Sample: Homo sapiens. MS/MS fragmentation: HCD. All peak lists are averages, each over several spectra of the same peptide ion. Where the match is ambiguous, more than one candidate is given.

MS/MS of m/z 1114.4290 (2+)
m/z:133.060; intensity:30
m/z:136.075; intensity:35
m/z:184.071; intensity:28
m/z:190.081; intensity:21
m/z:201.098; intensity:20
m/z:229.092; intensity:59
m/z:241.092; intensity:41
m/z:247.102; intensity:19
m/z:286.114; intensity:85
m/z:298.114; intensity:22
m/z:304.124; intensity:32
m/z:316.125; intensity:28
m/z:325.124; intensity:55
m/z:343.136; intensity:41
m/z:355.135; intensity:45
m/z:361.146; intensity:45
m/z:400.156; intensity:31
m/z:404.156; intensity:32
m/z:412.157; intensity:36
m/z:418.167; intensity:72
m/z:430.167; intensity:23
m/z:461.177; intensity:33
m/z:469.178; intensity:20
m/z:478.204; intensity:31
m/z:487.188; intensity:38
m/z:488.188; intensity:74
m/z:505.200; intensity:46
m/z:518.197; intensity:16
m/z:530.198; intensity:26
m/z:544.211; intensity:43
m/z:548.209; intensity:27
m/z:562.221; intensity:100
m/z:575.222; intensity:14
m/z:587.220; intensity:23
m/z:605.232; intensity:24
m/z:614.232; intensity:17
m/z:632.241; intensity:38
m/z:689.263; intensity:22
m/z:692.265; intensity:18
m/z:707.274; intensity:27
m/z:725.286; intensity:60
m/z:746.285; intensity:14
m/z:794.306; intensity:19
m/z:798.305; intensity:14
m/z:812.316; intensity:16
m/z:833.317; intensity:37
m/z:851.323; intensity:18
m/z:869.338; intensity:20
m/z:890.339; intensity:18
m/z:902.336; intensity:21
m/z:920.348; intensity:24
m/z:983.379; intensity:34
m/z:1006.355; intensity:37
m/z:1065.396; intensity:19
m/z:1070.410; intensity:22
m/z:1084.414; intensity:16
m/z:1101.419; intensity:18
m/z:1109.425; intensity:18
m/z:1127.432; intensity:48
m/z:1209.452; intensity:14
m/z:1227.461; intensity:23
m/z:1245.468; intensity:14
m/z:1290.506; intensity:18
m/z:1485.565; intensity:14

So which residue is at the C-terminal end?
The residue is glycine (G).

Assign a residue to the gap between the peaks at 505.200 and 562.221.
Gap of 57.021 observed, consistent with residue mass 57.021 for glycine (G).

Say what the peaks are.
y2 +GG: 133.06
y3 +G: 190.08
y4 +G: 247.10
y5 +G: 304.12
y6 +G: 361.15
y7 +G: 418.17
y8 +S: 505.20
y9 +G: 562.22
y10 +Y: 725.29
y11 +S: 812.32
y12 +G: 869.34
y14 +GG: 983.38
y15 +S: 1070.41
y16 +G: 1127.43
y17 +Y: 1290.51
b4: 229.09
b5 +G: 286.11
b6 +G: 343.14
b10: 707.27
b12 +GS: 851.32
b14 +SY: 1101.42
b16 +GS: 1245.47
y8-18: 487.19
y9-18: 544.21
y11-18: 794.31
y16-18: 1109.43
b6-18: 325.12
b7-18: 488.19
b9-18: 632.24
b10-18: 689.26
b11-18: 746.29
b12-18: 833.32
b13-18: 920.35
b16-18: 1227.46
b20-18: 1485.57
a4: 201.10
immonium Y: 136.08

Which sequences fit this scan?
* GGGGGGYGSGGSSYGSGGGSYGSGGGGGGG [confident]

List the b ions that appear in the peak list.
b4, b5, b6, b10, b12, b14 and b16.

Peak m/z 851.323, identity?
m/z 851.323 is identified as b12, representing the first 12 residues (GGGGGGYGSGGS), charge 1+.